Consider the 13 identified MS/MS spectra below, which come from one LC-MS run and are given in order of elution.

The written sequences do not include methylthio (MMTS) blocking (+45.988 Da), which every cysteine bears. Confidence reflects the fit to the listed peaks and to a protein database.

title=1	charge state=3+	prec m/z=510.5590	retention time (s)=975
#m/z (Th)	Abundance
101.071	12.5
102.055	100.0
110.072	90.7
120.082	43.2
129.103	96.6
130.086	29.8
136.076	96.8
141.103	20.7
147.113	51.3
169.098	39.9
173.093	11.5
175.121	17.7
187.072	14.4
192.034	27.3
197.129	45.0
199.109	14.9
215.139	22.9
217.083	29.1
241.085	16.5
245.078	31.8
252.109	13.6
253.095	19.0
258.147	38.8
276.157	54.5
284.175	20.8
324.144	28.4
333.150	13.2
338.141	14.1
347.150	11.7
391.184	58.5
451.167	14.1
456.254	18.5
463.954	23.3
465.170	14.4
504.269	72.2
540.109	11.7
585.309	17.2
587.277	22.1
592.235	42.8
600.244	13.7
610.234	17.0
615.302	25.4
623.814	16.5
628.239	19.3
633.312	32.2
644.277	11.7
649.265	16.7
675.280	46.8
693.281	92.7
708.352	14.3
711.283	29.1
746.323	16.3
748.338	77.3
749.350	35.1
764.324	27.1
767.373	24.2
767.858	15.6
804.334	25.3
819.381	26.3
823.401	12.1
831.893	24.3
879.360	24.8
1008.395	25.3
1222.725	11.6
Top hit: ELDHDTADEIDEK (99%)
PTMs: none; Calculated mass: 1528.6529 Da; Precursor mass error: +1.5 ppm; Measured neutral mass: 1528.655 Da; Residues whose order the peaks leave open: E1-L2, D3-T6
Fragment ions: 102.055 a1+ | 110.072 imm(H) | 129.103 y1-H2O+ | 130.086 y1-NH3+ | 147.113 y1+ | 173.093 internal TA | 187.072 internal AD | 215.139 a2+ | 217.083 internal DT | 245.078 internal DE | 253.095 internal DH | 258.147 y2-H2O+ | 276.157 y2+ | 347.150 b6-H2O++ | 391.184 y3+ | 504.269 y4+ | 592.235 b5-H2O+ | 615.302 y5-H2O+ | 633.312 y5+ | 644.277 y11++ | 693.281 b6-H2O+ | 748.338 y6+ | 764.324 b7-H2O+ | 819.381 y7+ | 879.360 b8-H2O+ | 1008.395 b9-H2O+

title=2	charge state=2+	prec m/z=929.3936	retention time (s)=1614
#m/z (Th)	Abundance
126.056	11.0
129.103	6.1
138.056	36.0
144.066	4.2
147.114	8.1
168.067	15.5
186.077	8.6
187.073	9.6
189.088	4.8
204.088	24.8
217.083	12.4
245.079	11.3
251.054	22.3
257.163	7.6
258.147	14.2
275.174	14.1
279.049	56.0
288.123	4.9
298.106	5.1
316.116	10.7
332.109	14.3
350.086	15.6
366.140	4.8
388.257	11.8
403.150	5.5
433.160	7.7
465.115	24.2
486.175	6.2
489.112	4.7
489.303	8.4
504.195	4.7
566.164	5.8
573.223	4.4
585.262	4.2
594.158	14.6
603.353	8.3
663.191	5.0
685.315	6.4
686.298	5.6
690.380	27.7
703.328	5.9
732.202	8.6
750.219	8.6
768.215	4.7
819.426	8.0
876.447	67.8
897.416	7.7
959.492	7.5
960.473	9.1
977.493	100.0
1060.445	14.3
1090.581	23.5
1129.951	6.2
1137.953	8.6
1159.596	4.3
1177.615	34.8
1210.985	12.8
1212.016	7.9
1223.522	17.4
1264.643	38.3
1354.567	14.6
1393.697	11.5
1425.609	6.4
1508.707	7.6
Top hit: CEADESSITGESNTIQK (99%)
PTMs: only the fixed ones; Calculated mass: 1856.7768 Da; Precursor mass error: -2.2 ppm; Measured neutral mass: 1856.773 Da; Residues whose order the peaks leave open: C1-E2
Fragment ions: 129.103 y1-H2O+ | 147.114 y1+ | 187.073 internal AD | 189.088 internal ES-CO | 217.083 internal ES | 245.079 internal DE | 251.054 a2+ | 257.163 y2-H2O+ | 258.147 y2-NH3+ | 275.174 y2+ | 279.049 b2+ | 288.123 internal TGE | 298.106 internal EAD-H2O | 316.116 internal EAD | 332.109 internal DES | 350.086 b3+ | 388.257 y3+ | 403.150 internal ADES | 465.115 b4+ | 489.303 y4+ | 566.164 a5+ | 594.158 b5+ | 603.353 y5+ | 690.380 y6+ | 750.219 b7-H2O+ | 768.215 b7+ | 819.426 y7+ | 876.447 y8+ | 959.492 y9-H2O+ | 960.473 y9-NH3+ | 977.493 y9+ | 1090.581 y10+ | 1159.596 y11-H2O+ | 1177.615 y11+ | 1264.643 y12+ | 1393.697 y13+ | 1508.707 y14+

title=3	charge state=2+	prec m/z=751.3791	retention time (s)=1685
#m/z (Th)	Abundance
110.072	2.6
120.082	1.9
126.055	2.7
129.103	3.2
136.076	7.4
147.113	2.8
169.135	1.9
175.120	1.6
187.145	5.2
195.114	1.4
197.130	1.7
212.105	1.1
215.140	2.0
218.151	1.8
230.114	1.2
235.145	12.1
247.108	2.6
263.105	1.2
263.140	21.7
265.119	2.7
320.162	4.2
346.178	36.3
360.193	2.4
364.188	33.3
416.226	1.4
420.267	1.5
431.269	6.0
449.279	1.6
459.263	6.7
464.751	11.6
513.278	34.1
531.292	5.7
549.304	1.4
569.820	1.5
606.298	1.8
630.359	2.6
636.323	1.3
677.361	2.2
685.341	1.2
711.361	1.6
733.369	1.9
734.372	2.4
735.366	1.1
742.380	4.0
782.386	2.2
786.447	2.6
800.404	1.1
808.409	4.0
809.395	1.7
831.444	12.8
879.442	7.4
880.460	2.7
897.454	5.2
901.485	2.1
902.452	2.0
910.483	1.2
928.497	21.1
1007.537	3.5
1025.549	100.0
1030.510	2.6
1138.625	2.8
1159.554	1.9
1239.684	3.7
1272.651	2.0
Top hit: QTLEEDGVVPSTAR (90%)
PTMs: none; Calculated mass: 1500.7420 Da; Precursor mass error: +1.1 ppm; Measured neutral mass: 1500.744 Da; Residues whose order the peaks leave open: Q1-T2, G7-V8, P10-A13
Fragment ions: 175.120 y1+ | 212.105 b2-H2O+ | 230.114 b2+ | 416.226 y4-H2O+ | 513.278 y5-H2O+ | 531.292 y5+ | 630.359 y6+ | 742.380 precursor-H2O++ | 786.447 y8+ | 901.485 y9+ | 1030.510 y10+ | 1159.554 y11+ | 1272.651 y12+

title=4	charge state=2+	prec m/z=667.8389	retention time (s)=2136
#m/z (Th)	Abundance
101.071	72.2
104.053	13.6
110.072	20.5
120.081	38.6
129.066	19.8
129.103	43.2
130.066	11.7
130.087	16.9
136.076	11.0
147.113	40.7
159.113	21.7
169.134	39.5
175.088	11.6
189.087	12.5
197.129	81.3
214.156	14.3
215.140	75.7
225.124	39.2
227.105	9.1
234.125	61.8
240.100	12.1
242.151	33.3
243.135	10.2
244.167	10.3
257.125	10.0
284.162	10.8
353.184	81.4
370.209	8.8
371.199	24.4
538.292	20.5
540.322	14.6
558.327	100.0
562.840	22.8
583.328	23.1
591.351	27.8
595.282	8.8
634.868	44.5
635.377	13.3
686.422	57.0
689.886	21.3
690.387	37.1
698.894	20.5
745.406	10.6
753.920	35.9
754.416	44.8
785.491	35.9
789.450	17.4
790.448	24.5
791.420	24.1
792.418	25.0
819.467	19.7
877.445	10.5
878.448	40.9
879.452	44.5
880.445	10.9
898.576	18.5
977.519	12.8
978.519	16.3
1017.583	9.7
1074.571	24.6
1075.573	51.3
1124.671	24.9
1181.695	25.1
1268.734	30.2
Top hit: NFPVSPNYTAPK (90%)
PTMs: none; Calculated mass: 1333.6667 Da; Precursor mass error: -2.5 ppm; Measured neutral mass: 1333.663 Da; Residues whose order the peaks leave open: N1-V4, S5-A10
Fragment ions: 120.081 imm(F) | 129.103 y1-H2O+ | 130.087 y1-NH3+ | 136.076 imm(Y) | 147.113 y1+ | 234.125 a2+ | 244.167 y2+ | 877.445 y8+

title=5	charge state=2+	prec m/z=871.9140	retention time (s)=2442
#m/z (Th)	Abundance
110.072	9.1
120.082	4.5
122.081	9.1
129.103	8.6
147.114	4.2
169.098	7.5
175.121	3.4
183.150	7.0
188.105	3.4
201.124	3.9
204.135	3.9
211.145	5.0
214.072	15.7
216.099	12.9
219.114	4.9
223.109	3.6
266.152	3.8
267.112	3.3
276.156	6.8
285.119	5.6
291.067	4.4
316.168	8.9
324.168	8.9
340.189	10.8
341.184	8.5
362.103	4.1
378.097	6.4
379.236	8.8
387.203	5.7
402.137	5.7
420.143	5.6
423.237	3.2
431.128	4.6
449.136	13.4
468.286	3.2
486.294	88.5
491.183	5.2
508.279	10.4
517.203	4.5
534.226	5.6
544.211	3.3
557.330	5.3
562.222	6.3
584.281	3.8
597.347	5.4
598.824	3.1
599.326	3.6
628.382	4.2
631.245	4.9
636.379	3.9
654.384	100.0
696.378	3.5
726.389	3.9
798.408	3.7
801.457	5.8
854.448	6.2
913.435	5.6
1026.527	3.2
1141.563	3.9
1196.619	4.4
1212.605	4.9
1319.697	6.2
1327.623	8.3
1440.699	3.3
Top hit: NTSIDADIDTIENGHK (90%)
PTMs: none; Calculated mass: 1741.8119 Da; Precursor mass error: +0.9 ppm; Measured neutral mass: 1741.813 Da; Residues whose order the peaks leave open: N1-T2, T10-I11, E12-H15
Fragment ions: 110.072 imm(H) | 129.103 y1-H2O+ | 147.114 y1+ | 188.105 a2+ | 216.099 b2+ | 285.119 b3-H2O+ | 324.168 y3-NH3+ | 584.281 y5+ | 798.408 y7+ | 913.435 y8+ | 1026.527 y9+ | 1141.563 y10+ | 1212.605 y11+ | 1327.623 y12+ | 1440.699 y13+

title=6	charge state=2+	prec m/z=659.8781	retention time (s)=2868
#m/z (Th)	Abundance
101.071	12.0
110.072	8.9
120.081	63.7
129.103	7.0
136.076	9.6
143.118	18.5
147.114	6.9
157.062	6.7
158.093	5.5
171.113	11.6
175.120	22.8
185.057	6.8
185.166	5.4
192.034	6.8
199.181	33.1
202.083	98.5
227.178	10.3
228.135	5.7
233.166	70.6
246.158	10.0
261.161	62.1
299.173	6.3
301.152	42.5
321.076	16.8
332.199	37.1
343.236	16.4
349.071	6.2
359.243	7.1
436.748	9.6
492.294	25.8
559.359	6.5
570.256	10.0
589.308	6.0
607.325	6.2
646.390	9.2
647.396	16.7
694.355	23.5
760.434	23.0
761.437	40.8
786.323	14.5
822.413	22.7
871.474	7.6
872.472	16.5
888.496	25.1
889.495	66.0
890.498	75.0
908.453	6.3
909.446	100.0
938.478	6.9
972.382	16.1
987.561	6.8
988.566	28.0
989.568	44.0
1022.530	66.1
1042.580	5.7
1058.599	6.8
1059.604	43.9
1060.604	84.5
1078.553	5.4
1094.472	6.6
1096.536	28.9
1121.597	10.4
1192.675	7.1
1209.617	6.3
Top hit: FLAVQNSSLLAR (99%)
PTMs: none; Calculated mass: 1317.7405 Da; Precursor mass error: +0.9 ppm; Measured neutral mass: 1317.742 Da; Residues whose order the peaks leave open: F1-L2, S8-L9
Fragment ions: 101.071 imm(Q) | 120.081 imm(F) | 158.093 y1-NH3+ | 175.120 y1+ | 233.166 a2+ | 246.158 y2+ | 261.161 b2+ | 299.173 internal AVQ | 332.199 b3+ | 359.243 y3+ | 559.359 y5+ | 646.390 y6+ | 760.434 y7+ | 871.474 y8-NH3+ | 888.496 y8+ | 987.561 y9+ | 1058.599 y10+

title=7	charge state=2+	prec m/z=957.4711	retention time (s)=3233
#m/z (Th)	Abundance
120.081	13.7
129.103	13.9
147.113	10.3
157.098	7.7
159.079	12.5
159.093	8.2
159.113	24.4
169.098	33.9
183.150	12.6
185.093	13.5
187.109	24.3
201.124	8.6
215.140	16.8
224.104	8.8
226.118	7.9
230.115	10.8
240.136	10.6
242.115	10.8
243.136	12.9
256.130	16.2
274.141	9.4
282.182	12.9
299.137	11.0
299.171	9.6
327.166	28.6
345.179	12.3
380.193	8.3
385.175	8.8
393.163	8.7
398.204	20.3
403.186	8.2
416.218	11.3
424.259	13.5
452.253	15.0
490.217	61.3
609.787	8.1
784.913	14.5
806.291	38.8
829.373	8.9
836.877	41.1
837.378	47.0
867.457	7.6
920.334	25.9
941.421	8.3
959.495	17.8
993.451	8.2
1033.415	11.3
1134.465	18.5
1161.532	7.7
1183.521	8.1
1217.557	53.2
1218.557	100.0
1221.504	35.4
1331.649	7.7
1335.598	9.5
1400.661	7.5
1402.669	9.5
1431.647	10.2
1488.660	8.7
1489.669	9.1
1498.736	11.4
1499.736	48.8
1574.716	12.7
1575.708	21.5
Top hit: SVSAAPAIPQYSVSDYMK (90%)
PTMs: none; Calculated mass: 1912.9241 Da; Precursor mass error: +1.9 ppm; Measured neutral mass: 1912.928 Da; Residues whose order the peaks leave open: S1-V2, P6-I8, P9-Y11, S12-M17
Fragment ions: 129.103 y1-H2O+ | 147.113 y1+ | 159.113 a2+ | 169.098 b2-H2O+ | 187.109 b2+ | 230.115 internal SAA | 240.136 internal AAP | 256.130 b3-H2O+ | 274.141 b3+ | 282.182 internal PAI | 327.166 b4-H2O+ | 345.179 b4+ | 398.204 b5-H2O+ | 416.218 b5+ | 829.373 y7+ | 1217.557 y10+ | 1498.736 y13+

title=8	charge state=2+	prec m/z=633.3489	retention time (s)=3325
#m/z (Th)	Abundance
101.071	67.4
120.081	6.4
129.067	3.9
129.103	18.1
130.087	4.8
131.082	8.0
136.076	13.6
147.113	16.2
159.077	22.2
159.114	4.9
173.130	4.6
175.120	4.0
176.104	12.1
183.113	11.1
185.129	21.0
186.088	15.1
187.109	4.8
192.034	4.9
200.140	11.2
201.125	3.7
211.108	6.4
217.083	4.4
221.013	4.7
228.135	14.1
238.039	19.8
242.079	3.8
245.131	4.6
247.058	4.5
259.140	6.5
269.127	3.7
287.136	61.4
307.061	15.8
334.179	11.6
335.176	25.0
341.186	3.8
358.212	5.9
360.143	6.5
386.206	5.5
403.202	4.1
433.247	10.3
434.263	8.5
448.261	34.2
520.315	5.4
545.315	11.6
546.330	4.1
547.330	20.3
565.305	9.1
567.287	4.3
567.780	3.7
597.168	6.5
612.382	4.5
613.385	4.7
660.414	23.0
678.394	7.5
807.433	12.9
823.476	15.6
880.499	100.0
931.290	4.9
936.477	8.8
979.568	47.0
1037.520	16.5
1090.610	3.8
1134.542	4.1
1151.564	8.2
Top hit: TGQVGYLVLGMK (99%)
PTMs: none; Calculated mass: 1264.6849 Da; Precursor mass error: -1.3 ppm; Measured neutral mass: 1264.683 Da; Residues whose order the peaks leave open: T1-G2, G10-M11
Fragment ions: 101.071 imm(Q) | 129.103 y1-H2O+ | 130.087 y1-NH3+ | 131.082 a2+ | 136.076 imm(Y) | 147.113 y1+ | 159.077 b2+ | 186.088 internal GQ | 200.140 internal QV-CO | 228.135 internal QV | 259.140 a3+ | 269.127 b3-H2O+ | 287.136 b3+ | 334.179 internal GYL | 335.176 y3+ | 358.212 a4+ | 386.206 b4+ | 433.247 internal VGYL | 448.261 y4+ | 547.330 y5+ | 660.414 y6+ | 823.476 y7+ | 880.499 y8+ | 979.568 y9+ | 1090.610 y10-NH3+

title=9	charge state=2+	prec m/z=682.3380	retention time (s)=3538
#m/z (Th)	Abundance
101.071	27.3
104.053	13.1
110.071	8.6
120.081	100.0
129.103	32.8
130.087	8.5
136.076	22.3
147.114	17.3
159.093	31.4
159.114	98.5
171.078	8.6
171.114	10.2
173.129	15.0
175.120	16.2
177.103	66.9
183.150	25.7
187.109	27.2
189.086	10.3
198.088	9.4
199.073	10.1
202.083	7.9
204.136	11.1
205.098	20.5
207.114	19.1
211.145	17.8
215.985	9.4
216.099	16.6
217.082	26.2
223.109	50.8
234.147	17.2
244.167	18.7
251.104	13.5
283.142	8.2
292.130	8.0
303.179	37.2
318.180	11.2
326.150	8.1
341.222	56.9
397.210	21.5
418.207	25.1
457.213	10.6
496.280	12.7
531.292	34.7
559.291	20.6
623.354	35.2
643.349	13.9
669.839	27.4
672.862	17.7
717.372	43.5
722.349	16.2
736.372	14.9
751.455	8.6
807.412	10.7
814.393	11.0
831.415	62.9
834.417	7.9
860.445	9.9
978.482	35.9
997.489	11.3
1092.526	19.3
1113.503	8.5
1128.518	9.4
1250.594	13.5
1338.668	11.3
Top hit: LGTNFNWIDGAR (99%)
PTMs: none; Calculated mass: 1362.6680 Da; Precursor mass error: -4.8 ppm; Measured neutral mass: 1362.661 Da; Residues whose order the peaks leave open: G10-A11
Fragment ions: 120.081 imm(F) | 159.093 imm(W) | 171.114 b2+ | 175.120 y1+ | 244.167 a3+ | 303.179 y3+ | 418.207 y4+ | 531.292 y5+ | 717.372 y6+ | 814.393 y7-NH3+ | 831.415 y7+ | 978.482 y8+ | 1092.526 y9+ | 1250.594 y11+

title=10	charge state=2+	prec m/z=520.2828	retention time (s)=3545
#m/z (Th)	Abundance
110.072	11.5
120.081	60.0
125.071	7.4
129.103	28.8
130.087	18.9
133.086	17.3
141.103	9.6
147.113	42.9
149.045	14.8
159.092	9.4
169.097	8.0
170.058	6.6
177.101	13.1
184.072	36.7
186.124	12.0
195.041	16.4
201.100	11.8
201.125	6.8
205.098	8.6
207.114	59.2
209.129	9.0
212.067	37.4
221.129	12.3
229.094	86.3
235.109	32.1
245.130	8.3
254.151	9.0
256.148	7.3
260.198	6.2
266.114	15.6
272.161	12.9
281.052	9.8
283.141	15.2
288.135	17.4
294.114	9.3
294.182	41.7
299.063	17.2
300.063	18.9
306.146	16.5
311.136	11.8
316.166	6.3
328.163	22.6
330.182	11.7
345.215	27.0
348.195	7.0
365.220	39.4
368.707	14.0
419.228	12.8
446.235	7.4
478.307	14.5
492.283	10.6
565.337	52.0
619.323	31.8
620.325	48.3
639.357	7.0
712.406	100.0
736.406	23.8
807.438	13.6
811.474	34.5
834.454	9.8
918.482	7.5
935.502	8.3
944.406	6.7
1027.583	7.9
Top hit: NNVFSIAFK (99%)
PTMs: none; Calculated mass: 1038.5498 Da; Precursor mass error: +1.2 ppm; Measured neutral mass: 1038.551 Da; Residues whose order the peaks leave open: none
Fragment ions: 120.081 imm(F) | 129.103 y1-H2O+ | 130.087 y1-NH3+ | 147.113 y1+ | 201.100 a2+ | 201.125 internal SI | 207.114 internal FS-CO | 212.067 b2-NH3+ | 229.094 b2+ | 235.109 internal FS | 254.151 internal SIA-H2O | 272.161 internal SIA | 294.182 y2+ | 311.136 b3-NH3+ | 328.163 b3+ | 348.195 y3-NH3+ | 365.220 y3+ | 419.228 internal FSIA | 478.307 y4+ | 565.337 y5+ | 712.406 y6+ | 811.474 y7+

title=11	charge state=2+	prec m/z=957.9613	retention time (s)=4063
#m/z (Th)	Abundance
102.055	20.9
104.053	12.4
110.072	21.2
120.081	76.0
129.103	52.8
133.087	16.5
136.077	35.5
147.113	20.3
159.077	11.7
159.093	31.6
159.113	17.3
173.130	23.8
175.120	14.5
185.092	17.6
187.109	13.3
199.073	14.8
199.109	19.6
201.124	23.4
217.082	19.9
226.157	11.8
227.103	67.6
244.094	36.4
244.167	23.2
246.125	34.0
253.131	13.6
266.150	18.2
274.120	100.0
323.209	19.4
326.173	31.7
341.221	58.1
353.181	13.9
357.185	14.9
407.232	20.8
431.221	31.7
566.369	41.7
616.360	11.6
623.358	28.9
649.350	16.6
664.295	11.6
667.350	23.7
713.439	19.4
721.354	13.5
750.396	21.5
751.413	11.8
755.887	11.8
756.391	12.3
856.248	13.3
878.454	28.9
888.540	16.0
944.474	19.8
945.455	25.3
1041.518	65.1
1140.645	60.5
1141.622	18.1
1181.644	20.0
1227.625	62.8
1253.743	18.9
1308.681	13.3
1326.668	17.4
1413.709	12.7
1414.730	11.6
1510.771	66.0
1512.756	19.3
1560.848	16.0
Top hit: SWMPSVSVYQTAFQQR (99%)
PTMs: none; Calculated mass: 1913.9094 Da; Precursor mass error: -0.7 ppm; Measured neutral mass: 1913.908 Da; Residues whose order the peaks leave open: S1-W2, S7-V8, A12-Q15
Fragment ions: 104.053 imm(M) | 120.081 imm(F) | 136.077 imm(Y) | 159.093 imm(W) | 175.120 y1+ | 246.125 a2+ | 274.120 b2+ | 649.350 y5+ | 750.396 y6+ | 755.887 y13++ | 756.391 y13++ isotope | 878.454 y7+ | 1041.518 y8+ | 1227.625 y10+ | 1308.681 y11-H2O+ | 1326.668 y11+ | 1413.709 y12+ | 1510.771 y13+

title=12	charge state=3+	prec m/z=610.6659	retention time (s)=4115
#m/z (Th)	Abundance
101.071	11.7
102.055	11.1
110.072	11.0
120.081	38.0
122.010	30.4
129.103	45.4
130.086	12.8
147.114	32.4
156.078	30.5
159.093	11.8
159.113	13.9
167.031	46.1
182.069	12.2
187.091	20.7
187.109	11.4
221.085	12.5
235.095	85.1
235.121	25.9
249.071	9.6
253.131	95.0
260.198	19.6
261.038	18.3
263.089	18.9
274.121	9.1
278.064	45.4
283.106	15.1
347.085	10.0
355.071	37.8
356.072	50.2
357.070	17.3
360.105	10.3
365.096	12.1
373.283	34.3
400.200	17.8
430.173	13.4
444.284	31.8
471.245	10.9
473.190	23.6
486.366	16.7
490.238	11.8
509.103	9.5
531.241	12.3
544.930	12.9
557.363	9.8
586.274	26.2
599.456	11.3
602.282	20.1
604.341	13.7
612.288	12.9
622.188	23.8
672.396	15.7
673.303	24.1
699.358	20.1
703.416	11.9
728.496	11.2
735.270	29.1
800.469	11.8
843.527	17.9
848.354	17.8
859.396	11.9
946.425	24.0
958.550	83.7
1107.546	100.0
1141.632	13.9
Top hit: EGNFLKPMLQDLPSIK (90%)
PTMs: none; Calculated mass: 1828.9757 Da; Precursor mass error: +0.1 ppm; Measured neutral mass: 1828.976 Da; Residues whose order the peaks leave open: E1-K6, P7-Q10, P13-S14
Fragment ions: 101.071 imm(Q) | 102.055 a1+ | 120.081 imm(F) | 129.103 y1-H2O+ | 130.086 y1-NH3+ | 147.114 y1+ | 260.198 y2+ | 283.106 b3-H2O+ | 430.173 b4-H2O+ | 444.284 y4+ | 557.363 y5+ | 672.396 y6+ | 1141.632 y10+

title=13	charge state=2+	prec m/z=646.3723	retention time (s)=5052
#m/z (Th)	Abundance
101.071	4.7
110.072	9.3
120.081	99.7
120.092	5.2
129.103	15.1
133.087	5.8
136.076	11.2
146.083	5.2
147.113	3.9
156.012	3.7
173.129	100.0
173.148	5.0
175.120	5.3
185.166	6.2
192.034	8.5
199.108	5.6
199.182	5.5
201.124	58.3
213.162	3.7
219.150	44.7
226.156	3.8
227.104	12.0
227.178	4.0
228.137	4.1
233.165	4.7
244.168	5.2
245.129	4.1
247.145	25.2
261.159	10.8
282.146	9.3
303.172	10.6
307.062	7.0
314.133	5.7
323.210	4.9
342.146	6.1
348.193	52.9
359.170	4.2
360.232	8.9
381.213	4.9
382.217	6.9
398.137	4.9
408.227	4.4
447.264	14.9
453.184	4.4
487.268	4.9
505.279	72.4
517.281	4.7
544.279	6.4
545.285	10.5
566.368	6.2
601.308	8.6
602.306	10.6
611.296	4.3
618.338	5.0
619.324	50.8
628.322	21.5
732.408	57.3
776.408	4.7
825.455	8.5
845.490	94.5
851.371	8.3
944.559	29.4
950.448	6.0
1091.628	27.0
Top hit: SIFVIINPFGGK (99%)
PTMs: none; Calculated mass: 1290.7336 Da; Precursor mass error: -2.8 ppm; Measured neutral mass: 1290.730 Da; Residues whose order the peaks leave open: S1-I2
Fragment ions: 120.081 imm(F) | 129.103 y1-H2O+ | 147.113 y1+ | 173.129 a2+ | 185.166 internal VI-CO | 199.182 internal II-CO | 201.124 b2+ | 213.162 internal VI | 219.150 internal FV-CO | 227.178 internal II | 228.137 internal IN | 245.129 internal PF | 247.145 internal FV | 261.159 y3+ | 348.193 b3+ | 359.170 internal NPF | 360.232 internal IFV | 408.227 y4+ | 447.264 b4+ | 505.279 y5+ | 619.324 y6+ | 732.408 y7+ | 845.490 y8+ | 944.559 y9+ | 1091.628 y10+

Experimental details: Material from Saccharomyces cerevisiae was analysed. The sample: material: mitochondria; method: Orbitrap Exploris 480, DDA positive mode. The proteins were cleaved with trypsin.